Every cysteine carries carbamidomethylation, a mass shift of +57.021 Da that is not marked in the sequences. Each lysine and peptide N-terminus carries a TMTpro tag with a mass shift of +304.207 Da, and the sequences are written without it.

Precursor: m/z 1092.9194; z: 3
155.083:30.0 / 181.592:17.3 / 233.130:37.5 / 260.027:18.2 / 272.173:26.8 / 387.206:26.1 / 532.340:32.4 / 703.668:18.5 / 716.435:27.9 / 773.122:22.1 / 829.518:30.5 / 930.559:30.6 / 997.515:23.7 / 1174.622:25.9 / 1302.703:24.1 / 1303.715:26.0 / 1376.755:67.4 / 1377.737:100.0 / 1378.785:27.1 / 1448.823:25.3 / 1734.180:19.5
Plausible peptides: {"GLGPSLTEDQPGPYLAPGLLGSNIHQQGR": "highly likely, 90%"}
Elemental formula: C138[13C]7H231N39[15N]2O45
Error: +4.3 ppm
Backbone bonds with an ion: 7 of 28
From protein: Bcl2-associated agonist of cell death (Bad, Q61337)
Protein positions: 63-91
Precursor neutral mass: 3275.736 Da
Order not shown by the fragments: G1-G3, P4-S5, E8-D9, P11-A16, P17-R29
Labelled peaks:
b3: 532.340
b5: 716.435
b6: 829.518
b7: 930.559
b9: 1174.622
b10: 1302.703
b10 iso1: 1303.715
y13: 1376.755

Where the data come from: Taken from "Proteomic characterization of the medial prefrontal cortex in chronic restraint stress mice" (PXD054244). The analysed material came from Mus musculus. Conditions of this sample: material: medial prefrontal cortex. Digestion protease: trypsin. The mass spectrometer was Orbitrap Fusion Lumos.